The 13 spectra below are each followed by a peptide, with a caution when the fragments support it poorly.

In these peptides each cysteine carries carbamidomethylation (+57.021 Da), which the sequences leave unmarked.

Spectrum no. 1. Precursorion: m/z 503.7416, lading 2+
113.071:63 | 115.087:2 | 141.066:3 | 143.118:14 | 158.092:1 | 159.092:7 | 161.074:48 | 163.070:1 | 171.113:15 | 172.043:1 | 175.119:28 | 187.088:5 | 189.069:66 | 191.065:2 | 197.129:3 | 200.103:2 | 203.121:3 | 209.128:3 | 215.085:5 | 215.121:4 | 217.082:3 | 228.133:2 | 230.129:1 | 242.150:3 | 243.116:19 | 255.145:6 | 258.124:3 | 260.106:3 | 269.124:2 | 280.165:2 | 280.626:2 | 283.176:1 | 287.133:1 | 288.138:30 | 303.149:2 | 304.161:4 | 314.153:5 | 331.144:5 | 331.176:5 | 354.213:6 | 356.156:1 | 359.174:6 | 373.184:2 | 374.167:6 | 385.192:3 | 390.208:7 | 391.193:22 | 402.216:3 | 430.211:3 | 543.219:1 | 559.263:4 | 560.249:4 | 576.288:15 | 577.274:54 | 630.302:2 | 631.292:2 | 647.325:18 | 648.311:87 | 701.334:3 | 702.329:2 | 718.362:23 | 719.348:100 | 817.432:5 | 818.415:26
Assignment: GMVAAWSQ(deam)R, very high, 99%
Mods: deamidation on Q8
From protein: Ribosyldihydronicotinamide dehydrogenase [quinone] (NQO2, P16083)
Species: Homo sapiens
Neutral mass: 1005.469 Da
Residues the ladder does not order: G1-M2
Explained peaks: internal VA-CO (143.118), y1-NH3+ (158.092), imm W (159.092), a2+ (161.074), internal VA (171.113), y1+ (175.119), b2+ (189.069), internal SQ(deam) (217.082), internal AW-CO (230.129), internal VAA (242.150), internal AW (258.124), y4-NH3++ (280.626), y2-NH3+ (287.133), b3+ (288.138), y2+ (304.161), b4+ (359.174), y3-H2O+ (373.184), y3-NH3+ (374.167), y3+ (391.193), a5+ (402.216), b5+ (430.211), y4-H2O+ (559.263), y4-NH3+ (560.249), y4+ (577.274), y5-H2O+ (630.302), y5+ (648.311), y6-H2O+ (701.334), y6+ (719.348), y7+ (818.415)

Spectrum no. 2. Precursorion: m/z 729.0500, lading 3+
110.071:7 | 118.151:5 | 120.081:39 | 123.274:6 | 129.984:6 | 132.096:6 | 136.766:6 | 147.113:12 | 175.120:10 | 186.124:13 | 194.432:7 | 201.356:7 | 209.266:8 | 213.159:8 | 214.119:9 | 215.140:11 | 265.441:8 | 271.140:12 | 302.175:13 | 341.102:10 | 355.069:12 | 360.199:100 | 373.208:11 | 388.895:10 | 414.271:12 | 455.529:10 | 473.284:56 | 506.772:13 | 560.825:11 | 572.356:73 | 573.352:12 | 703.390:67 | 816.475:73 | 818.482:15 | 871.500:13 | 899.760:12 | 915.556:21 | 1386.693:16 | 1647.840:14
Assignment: VPEEEKDTNVQVLMVLGAGR via the M+1 peak, high, 90%
Mods: none
From protein: Protein arginine N-methyltransferase 5 (PRMT5, O14744)
Species: Homo sapiens
Neutral mass: 2184.128 Da (M+1 peak)
Residues the ladder does not order: V1-Q11, G17-G19
Explained peaks: y1+ (175.120), internal NV-CO (186.124), internal VL (213.159), internal NV (214.119), y4+ (360.199), y5+ (473.284), y6+ (572.356), y7+ (703.390), y8+ (816.475), y9+ (915.556)

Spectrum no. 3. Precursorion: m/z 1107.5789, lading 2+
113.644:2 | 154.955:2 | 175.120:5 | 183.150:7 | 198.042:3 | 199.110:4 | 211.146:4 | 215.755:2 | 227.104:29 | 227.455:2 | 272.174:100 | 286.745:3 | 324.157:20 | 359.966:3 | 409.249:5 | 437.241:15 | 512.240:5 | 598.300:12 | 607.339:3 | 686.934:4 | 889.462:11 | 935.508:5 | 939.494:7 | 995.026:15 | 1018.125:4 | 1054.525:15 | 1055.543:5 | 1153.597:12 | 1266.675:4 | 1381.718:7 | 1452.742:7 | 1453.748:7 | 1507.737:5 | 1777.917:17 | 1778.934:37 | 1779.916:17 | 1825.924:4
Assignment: PEPLPDLADLVDEVIGGPDPR, very high, 99%
Mods: none
From protein: Perilipin-5 (PLIN5, Q00G26)
Species: Homo sapiens
Neutral mass: 2213.143 Da
Residues the ladder does not order: P1-E2, P5-L7, E13-I15, G16-D19
Explained peaks: y1+ (175.120), internal PL-CO (183.150), a2+ (199.110), internal PL (211.146), b2+ (227.104), y2+ (272.174), b3+ (324.157), a4+ (409.249), b4+ (437.241), internal PDLAD (512.240), y6+ (598.300), y17++ (889.462), y9+ (939.494), y10+ (1054.525), y11+ (1153.597), y12+ (1266.675), y13+ (1381.718), y14+ (1452.742), y14+ isotope (1453.748), y17+ (1777.917)

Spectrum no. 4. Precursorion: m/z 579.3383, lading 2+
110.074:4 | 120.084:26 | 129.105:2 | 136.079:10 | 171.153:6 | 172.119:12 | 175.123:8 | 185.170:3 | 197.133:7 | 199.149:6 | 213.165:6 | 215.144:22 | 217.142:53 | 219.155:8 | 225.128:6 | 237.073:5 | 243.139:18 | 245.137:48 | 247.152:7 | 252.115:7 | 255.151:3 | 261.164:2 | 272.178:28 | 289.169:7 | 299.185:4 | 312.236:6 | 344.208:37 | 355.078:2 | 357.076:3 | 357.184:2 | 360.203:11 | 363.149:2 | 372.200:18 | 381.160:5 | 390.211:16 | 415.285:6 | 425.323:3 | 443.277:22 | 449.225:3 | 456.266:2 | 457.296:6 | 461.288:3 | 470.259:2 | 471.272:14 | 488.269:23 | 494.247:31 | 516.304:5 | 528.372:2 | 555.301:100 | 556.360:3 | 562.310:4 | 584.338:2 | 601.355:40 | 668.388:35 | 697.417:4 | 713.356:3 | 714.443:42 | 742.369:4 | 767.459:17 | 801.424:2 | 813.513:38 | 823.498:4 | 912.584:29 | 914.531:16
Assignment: MLVVLLQ(deam)ANR, moderate, 70%; MLVVLLQANR via the M+1 peak, very low, 15%; none of these, very low, 15%
Either deamidation, or the instrument picked a heavier isotope.
From protein: Annexin A5 (ANXA5, P08758)
Species: Homo sapiens
Neutral mass: 1156.662 Da
Explained peaks (top candidate): y3+ (360.203), b4+ (443.277), b5+ (556.360)

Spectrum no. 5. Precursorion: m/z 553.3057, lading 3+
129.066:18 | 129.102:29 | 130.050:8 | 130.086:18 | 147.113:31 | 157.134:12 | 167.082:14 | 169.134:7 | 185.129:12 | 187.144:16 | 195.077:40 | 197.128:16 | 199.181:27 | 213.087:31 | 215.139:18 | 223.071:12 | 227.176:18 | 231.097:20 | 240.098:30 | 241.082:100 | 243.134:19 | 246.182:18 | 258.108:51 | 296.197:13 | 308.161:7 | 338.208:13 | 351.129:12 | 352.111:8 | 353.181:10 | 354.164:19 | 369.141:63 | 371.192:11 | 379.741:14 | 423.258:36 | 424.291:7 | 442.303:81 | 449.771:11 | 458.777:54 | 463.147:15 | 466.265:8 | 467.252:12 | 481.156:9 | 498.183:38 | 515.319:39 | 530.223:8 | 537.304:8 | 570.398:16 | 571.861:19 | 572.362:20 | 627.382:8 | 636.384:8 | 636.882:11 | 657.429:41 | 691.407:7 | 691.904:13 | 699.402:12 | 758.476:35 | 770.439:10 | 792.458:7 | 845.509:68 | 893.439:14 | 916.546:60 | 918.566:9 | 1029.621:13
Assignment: EEQQ(deam)LLASTSKPVVK, high, 95%
Mods: deamidation on Q4
From protein: BTB/POZ domain-containing adapter for CUL3-mediated RhoA degradation protein 1 (KCTD13, Q8WZ19)
Species: Homo sapiens
Neutral mass: 1656.895 Da
Residues the ladder does not order: E1-Q3, P12-V13
Explained peaks: y1-H2O+ (129.102), y1-NH3+ (130.086), y1+ (147.113), internal LA-CO (157.134), internal PV-CO (169.134), internal LA (185.129), internal PV (197.128), internal LL-CO (199.181), internal Q(deam)L-CO (215.139), internal LL (227.176), a2+ (231.097), internal EQ-H2O (240.098), b2-H2O+ (241.082), internal Q(deam)L (243.134), y2+ (246.182), internal EQ (258.108), internal PVV (296.197), b3-H2O+ (369.141), internal QQ(deam)L (371.192), y7++ (379.741), y8++ (423.258), y4-H2O+ (424.291), y4+ (442.303), y9-H2O++ (449.771), y9++ (458.777), b4-H2O+ (498.183), y10++ (515.319), y5+ (570.398), y11++ (571.861), y11++ isotope (572.362), y12-H2O++ (627.382), y12++ (636.384), y12++ isotope (636.882), y6+ (657.429), y13-H2O++ (691.407), y13-NH3++ (691.904), y7+ (758.476), y8+ (845.509), y9+ (916.546), y10+ (1029.621)

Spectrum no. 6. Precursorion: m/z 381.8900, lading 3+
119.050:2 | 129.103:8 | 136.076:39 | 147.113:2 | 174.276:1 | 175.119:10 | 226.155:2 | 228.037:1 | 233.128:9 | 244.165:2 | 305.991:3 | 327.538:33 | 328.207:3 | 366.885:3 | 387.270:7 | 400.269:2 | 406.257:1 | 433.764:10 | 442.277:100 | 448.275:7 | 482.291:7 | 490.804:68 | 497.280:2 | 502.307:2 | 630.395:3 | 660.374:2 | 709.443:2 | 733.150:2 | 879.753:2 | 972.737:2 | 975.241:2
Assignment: YPPRKDLVR, high, 90%
Mods: none
From protein: START domain-containing protein 10 (STARD10, Q9Y365)
Species: Homo sapiens
Neutral mass: 1142.648 Da
Residues the ladder does not order: P3-R4, K5-D6, L7-V8
Explained peaks: imm Y (136.076), y1+ (175.119), a2+ (233.128), y8+++ (327.538), y3+ (387.270), y7-NH3++ (433.764), y7++ (442.277), y8-NH3++ (482.291), y8++ (490.804), internal PRKD (497.280), y5+ (630.395)

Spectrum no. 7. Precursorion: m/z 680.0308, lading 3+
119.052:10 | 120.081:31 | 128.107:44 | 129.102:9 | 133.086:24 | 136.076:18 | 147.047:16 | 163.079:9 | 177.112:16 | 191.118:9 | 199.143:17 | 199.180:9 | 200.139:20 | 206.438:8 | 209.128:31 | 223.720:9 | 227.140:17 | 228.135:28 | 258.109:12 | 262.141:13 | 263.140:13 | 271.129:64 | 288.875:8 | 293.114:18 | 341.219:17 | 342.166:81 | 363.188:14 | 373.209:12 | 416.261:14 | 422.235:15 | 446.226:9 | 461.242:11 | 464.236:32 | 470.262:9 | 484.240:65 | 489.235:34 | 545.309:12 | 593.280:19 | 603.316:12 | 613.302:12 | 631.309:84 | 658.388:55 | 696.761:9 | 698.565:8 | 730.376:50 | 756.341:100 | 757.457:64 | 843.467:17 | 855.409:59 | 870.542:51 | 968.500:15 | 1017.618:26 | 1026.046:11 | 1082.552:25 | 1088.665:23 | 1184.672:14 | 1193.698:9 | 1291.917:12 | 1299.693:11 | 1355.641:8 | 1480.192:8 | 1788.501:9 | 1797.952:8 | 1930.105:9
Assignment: (ac)-LAEQFVLLNLVYETTDK, very high, 99%
Mods: acetylation on the N-terminus
From protein: Anterior gradient protein 2 homolog (AGR2, O95994)
Species: Homo sapiens
Neutral mass: 2037.071 Da
Residues the ladder does not order: L1-A2, E3-Q4, D16-K17
Explained peaks: imm F (120.081), a1+ (128.107), y1-H2O+ (129.102), imm Y (136.076), a2+ (199.143), internal LN-CO (200.139), b2-H2O+ (209.128), b2+ (227.140), internal LN (228.135), internal EQ (258.109), y2+ (262.141), internal VY (263.140), internal YE (293.114), internal LLN (341.219), y3+ (363.188), y4-H2O+ (446.226), y4+ (464.236), b4+ (484.240), y5+ (593.280), a5+ (603.316), b5-H2O+ (613.302), b5+ (631.309), b6+ (730.376), y6+ (756.341), b7+ (843.467), y7+ (855.409), y8+ (968.500), y9+ (1082.552)

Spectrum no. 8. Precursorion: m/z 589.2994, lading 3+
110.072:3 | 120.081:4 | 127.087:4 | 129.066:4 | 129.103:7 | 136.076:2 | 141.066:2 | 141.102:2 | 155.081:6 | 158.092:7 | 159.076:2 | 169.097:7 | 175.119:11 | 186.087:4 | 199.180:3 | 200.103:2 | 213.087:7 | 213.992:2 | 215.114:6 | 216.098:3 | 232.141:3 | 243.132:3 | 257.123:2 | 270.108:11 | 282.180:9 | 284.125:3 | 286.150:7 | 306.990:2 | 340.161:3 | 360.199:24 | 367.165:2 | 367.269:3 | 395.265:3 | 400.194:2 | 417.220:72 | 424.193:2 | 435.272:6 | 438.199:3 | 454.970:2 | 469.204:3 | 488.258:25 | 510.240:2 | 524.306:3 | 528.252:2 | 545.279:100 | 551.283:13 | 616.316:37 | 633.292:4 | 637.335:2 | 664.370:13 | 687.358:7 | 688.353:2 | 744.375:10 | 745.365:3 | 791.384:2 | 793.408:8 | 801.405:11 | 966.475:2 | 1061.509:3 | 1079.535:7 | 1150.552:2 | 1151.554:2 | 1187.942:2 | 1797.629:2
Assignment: GPDPALLEATGGAAGAGGAGR, very high, 99%
Mods: none
From protein: BTB/POZ domain-containing adapter for CUL3-mediated RhoA degradation protein 1 (KCTD13, Q8WZ19)
Species: Homo sapiens
Neutral mass: 1764.876 Da
Residues the ladder does not order: G1-P2, A9-G11, G18-A19
Explained peaks: a2+ (127.087), internal GA (129.066), internal TG-H2O (141.066), internal PA-CO (141.102), b2+ (155.081), y1-NH3+ (158.092), internal TG (159.076), internal PA (169.097), y1+ (175.119), internal GGA (186.087), internal GAA (200.103), internal PD (213.087), y2-NH3+ (215.114), internal TGG (216.098), y2+ (232.141), internal LE (243.132), internal GGAA (257.123), b3+ (270.108), internal PAL (282.180), internal DPA (284.125), y3-NH3+ (286.150), y4+ (360.199), b4+ (367.165), internal PALL (395.265), y5-NH3+ (400.194), y5+ (417.220), b5+ (438.199), y6+ (488.258), internal PALLE (524.306), y7-NH3+ (528.252), y7+ (545.279), b6+ (551.283), y8+ (616.316), b7+ (664.370), y9+ (687.358), y10+ (744.375), b8+ (793.408), b12+ (1079.535)

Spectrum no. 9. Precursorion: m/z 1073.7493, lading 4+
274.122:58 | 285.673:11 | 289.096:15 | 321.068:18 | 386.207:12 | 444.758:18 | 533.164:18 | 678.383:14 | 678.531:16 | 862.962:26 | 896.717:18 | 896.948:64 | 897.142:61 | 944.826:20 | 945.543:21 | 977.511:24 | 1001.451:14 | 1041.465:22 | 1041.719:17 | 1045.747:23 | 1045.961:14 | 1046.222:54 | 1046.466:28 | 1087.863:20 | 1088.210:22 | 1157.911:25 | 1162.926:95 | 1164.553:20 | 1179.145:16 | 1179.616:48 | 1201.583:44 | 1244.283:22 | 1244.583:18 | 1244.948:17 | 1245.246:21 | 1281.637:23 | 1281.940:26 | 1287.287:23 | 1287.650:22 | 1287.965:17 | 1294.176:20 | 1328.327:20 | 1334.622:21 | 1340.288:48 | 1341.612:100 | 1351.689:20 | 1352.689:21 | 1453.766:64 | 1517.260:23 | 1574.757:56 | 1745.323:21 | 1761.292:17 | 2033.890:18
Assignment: LCCQEDPELDSDKDETGAYLIDRDPTYFGPILNYLR, high, 90%
Mods: only the fixed ones
From protein: BTB/POZ domain-containing protein KCTD2 (KCTD2, Q14681)
Species: Homo sapiens
Neutral mass: 4290.968 Da
Residues the ladder does not order: L1-C2, C3-Q4, E5-D6, P7-K13, E15-D22, R23-D24, P25-F28, G29-I31, L32-R36
Explained peaks: b2+ (274.122), internal CQED (533.164), y5+ (678.383), y14++ (862.962), y8+ (945.543), y30+++ (1162.926), y32+++ (1244.283), y22++ (1294.176), y34+++ (1340.288), y23++ (1351.689), y12+ (1453.766)

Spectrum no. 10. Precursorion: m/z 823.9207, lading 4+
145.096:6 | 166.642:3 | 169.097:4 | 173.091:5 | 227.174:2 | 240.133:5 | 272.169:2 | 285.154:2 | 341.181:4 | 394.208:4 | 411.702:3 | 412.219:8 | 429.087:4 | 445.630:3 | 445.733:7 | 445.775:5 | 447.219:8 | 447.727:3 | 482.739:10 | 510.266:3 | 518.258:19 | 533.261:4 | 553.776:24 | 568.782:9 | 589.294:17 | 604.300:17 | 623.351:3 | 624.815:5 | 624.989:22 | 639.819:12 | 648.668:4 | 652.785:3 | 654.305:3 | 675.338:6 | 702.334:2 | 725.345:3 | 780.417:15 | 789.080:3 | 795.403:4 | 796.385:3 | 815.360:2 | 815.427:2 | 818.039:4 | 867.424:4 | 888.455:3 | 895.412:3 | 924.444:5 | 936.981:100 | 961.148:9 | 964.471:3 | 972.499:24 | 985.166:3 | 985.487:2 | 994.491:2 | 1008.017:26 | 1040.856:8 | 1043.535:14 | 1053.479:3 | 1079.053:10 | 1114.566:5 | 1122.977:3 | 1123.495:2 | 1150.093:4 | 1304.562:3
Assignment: TAPAAPAEDAVAAAAAAPSEPSEPSRPSPQPKPR, high, 90%
Mods: none
From protein: Pleckstrin homology-like domain family A member 2 (PHLDA2, Q53GA4)
Species: Homo sapiens
Neutral mass: 3291.654 Da
Residues the ladder does not order: T1-A2, P3-A4, P6-A10, S19-E20, P21-K32, P33-R34
Explained peaks: a2+ (145.096), internal AP (169.097), b2+ (173.091), internal APA (240.133), y2+ (272.169), internal AAAA (285.154), b4+ (341.181), b5-H2O+ (394.208), b5+ (412.219), y17+++ (624.989), y18+++ (648.668), y14++ (780.417), a10+ (867.424), y16++ (888.455), b10+ (895.412), y17++ (936.981), y29+++ (961.148), y18++ (972.499), b11+ (994.491), y19++ (1008.017), y32+++ (1040.856), y20++ (1043.535), y21++ (1079.053), y22++ (1114.566), y23++ (1150.093)

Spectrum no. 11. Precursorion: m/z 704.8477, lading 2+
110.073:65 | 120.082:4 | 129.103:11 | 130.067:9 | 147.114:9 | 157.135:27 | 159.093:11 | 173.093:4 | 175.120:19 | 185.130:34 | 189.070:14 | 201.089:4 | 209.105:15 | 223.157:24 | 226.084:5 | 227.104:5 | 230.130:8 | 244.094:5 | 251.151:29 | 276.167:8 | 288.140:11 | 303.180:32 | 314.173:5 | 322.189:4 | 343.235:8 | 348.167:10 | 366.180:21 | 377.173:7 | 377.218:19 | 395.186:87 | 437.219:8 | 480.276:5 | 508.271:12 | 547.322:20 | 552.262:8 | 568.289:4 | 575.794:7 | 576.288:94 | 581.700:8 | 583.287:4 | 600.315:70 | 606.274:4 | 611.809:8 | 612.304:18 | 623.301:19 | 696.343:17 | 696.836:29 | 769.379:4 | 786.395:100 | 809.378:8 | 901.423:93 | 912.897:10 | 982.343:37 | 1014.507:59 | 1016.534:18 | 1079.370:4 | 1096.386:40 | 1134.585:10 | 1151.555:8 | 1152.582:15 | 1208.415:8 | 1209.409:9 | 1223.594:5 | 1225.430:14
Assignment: WAHLDWPAQ(deam)QR, high, 95%
Mods: deamidation on Q9
From protein: Perilipin-5 (PLIN5, Q00G26)
Species: Homo sapiens
Neutral mass: 1407.681 Da
Residues the ladder does not order: P7-Q9
Explained peaks: imm H (110.073), imm W (159.093), internal AQ(deam)-CO (173.093), y1+ (175.120), internal AQ(deam) (201.089), internal AH (209.105), internal HL-CO (223.157), a2+ (230.130), internal HL (251.151), y2+ (303.180), internal AHL (322.189), internal HLD (366.180), b3-H2O+ (377.173), b3+ (395.186), internal AHLD (437.219), a4+ (480.276), b4+ (508.271), internal HLDW (552.262), y9++ (576.288), y5-NH3+ (583.287), y5+ (600.315), y10++ (611.809), b5+ (623.301), y6+ (786.395), b6+ (809.378), y7+ (901.423), y8+ (1014.507)

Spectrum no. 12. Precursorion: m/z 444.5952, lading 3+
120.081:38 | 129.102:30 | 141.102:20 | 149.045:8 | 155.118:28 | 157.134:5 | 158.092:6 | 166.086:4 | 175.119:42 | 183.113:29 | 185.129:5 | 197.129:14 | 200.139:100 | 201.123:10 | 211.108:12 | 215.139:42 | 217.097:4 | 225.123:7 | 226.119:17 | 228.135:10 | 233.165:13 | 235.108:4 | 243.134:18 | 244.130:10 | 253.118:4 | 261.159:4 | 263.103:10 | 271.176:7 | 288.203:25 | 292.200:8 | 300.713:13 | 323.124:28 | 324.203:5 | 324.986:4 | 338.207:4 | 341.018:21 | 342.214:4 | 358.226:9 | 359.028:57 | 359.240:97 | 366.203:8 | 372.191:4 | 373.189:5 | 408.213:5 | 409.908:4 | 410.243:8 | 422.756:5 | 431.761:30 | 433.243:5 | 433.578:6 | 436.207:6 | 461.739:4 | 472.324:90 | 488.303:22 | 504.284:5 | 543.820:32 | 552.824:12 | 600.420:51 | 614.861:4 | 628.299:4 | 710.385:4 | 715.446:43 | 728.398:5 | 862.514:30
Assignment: NIELFDKLALR, very high, 99%
Mods: none
From protein: BTB/POZ domain-containing adapter for CUL3-mediated RhoA degradation protein 1 (KCTD13, Q8WZ19)
Species: Homo sapiens
Neutral mass: 1330.764 Da
Residues the ladder does not order: N1-I2
Explained peaks: imm F (120.081), internal LA-CO (157.134), y1-NH3+ (158.092), y1+ (175.119), internal LA (185.129), a2+ (200.139), b2-NH3+ (211.108), internal IE-CO (215.139), internal IE-H2O (225.123), b2+ (228.135), internal LF-CO (233.165), internal FD-CO (235.108), internal IE (243.134), internal DK (244.130), internal LF (261.159), internal FD (263.103), y2-NH3+ (271.176), y2+ (288.203), y5-NH3++ (292.200), y5++ (300.713), y3-NH3+ (342.214), y6++ (358.226), y3+ (359.240), y7-H2O++ (422.756), y7++ (431.761), y4+ (472.324), y8++ (488.303), internal LFDK (504.284), y9-H2O++ (543.820), y9++ (552.824), y5+ (600.420), y6+ (715.446), y7+ (862.514)

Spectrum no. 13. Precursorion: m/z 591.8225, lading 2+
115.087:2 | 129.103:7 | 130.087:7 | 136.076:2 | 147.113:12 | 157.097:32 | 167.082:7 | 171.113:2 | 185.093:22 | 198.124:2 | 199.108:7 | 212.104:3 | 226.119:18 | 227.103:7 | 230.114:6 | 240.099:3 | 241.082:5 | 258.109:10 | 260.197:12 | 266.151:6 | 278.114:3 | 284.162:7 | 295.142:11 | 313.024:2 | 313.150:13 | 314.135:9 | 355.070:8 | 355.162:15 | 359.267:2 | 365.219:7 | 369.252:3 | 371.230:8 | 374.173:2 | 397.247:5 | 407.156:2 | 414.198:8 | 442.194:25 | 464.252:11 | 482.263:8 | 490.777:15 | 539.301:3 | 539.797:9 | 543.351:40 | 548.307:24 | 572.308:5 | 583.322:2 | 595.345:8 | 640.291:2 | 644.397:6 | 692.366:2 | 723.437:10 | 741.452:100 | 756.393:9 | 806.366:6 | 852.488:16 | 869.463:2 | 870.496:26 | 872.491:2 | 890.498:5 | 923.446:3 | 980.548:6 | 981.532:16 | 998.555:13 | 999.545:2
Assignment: SPQEPTPSVIK, very high, 99%
Mods: none
From protein: ETS domain-containing protein Elk-4 (ELK4, P28324)
Species: Homo sapiens
Neutral mass: 1181.630 Da
Residues the ladder does not order: P7-S8
Explained peaks: y1-H2O+ (129.103), y1-NH3+ (130.087), y1+ (147.113), a2+ (157.097), b2-H2O+ (167.082), internal PT-CO (171.113), b2+ (185.093), internal PQ-CO (198.124), internal PT (199.108), internal PQ (226.119), internal EP (227.103), internal QE-CO (230.114), internal QE-H2O (240.099), internal QE (258.109), y2+ (260.197), internal PSV-H2O (266.151), internal PSV (284.162), b3-H2O+ (295.142), b3+ (313.150), internal PQE (355.162), y3+ (359.267), y7++ (371.230), internal PSVI (397.247), a4+ (414.198), b4+ (442.194), internal PTPSV (482.263), y9-H2O++ (490.777), y10-H2O++ (539.301), y10-NH3++ (539.797), y5+ (543.351), y10++ (548.307), internal PTPSVI (595.345), b6+ (640.291), y6+ (644.397), y7-H2O+ (723.437), y7+ (741.452), b8-H2O+ (806.366), y8-H2O+ (852.488), y8+ (870.496), b9+ (923.446), y9-H2O+ (980.548), y9-NH3+ (981.532), y9+ (998.555)

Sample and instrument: organism=Homo sapiens. The peptides come from proteins digested with trypsin. Dissociation method: HCD.